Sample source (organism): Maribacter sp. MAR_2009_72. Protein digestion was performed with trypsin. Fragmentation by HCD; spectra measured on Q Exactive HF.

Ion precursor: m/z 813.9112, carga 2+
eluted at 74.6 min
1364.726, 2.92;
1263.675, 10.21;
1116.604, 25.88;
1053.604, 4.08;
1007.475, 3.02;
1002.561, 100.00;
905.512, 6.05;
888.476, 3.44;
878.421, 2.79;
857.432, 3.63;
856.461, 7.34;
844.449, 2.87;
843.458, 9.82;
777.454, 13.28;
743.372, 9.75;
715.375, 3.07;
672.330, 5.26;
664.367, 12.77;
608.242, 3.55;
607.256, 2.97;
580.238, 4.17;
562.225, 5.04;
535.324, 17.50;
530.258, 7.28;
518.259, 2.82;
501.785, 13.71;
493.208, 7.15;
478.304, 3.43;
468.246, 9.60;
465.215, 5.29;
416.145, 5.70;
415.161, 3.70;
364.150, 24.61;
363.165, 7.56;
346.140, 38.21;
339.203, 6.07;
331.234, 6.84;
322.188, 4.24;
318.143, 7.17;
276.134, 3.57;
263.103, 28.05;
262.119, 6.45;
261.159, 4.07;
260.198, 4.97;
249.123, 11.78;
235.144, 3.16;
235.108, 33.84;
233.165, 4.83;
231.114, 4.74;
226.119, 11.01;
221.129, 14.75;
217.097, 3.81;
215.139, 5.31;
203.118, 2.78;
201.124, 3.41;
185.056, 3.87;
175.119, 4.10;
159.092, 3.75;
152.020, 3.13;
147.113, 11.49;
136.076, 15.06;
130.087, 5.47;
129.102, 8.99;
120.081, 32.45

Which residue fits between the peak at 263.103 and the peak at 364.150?
That is a gap of 101.047, so it matches threonine (T) (residue mass 101.048).

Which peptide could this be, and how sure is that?
1) DFTFNPQLEGFAIK	near certain

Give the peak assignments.
147.113 y1 +K, 260.198 y2 +I, 331.234 y3 +A, 478.304 y4 +F, 535.324 y5 +G, 664.367 y6 +E, 777.454 y7 +L, 905.512 y8 +Q, 1002.561 y9 +P, 501.785 y9^2+, 1116.604 y10 +N, 1263.675 y11 +F, 1364.726 y12 +T, 263.103 b2 +DF, 364.150 b3 +T, 129.102 y1-H2O, 130.087 y1-NH3, 888.476 y8-NH3, 346.140 b3-H2O, 493.208 b4-H2O, 607.256 b5-H2O, 608.242 b5-NH3, 235.108 a2, 221.129 int. FT-CO, 226.119 int. PQ, 231.114 int. FT-H2O, 249.123 int. FT, 262.119 int. FN, 276.134 int. GFA, 339.203 int. PQL, 363.165 int. TFN, 468.246 int. PQLE, 120.081 F immonium

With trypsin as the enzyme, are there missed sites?
Missed cleavages: none.